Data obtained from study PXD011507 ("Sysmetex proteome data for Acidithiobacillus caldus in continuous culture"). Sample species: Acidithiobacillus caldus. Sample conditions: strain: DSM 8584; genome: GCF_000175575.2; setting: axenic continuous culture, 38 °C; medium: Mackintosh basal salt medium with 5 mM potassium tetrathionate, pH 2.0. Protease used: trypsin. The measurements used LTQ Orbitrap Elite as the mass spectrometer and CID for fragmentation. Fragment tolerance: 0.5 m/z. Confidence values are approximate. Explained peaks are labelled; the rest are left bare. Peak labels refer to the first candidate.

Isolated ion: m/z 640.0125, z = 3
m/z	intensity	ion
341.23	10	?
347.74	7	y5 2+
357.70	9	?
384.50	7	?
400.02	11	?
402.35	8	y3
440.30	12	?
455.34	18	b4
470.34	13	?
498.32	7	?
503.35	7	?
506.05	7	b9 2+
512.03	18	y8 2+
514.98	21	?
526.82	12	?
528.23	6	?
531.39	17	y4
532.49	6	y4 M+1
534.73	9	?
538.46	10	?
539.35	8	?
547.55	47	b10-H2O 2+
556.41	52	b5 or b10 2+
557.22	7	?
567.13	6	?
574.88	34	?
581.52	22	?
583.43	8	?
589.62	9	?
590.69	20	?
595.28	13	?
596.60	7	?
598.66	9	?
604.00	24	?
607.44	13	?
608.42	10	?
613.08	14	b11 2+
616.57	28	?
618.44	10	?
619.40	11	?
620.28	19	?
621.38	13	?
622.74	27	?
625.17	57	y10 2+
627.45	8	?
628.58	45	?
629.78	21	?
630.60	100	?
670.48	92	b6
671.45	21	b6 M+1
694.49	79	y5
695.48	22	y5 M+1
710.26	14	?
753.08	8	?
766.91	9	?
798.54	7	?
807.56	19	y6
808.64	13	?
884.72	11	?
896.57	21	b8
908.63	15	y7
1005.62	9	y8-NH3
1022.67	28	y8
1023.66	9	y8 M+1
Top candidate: RQAVTNPENTIYEVKR
Reliability: 0.99
Other candidates: n/a
PTMs: none
Molecular formula: C82H136N26O27
Mass error: +4.6 ppm
Share of listed intensity explained: 46%
Bond coverage: 8 of 15
Organism: Acidithiobacillus caldus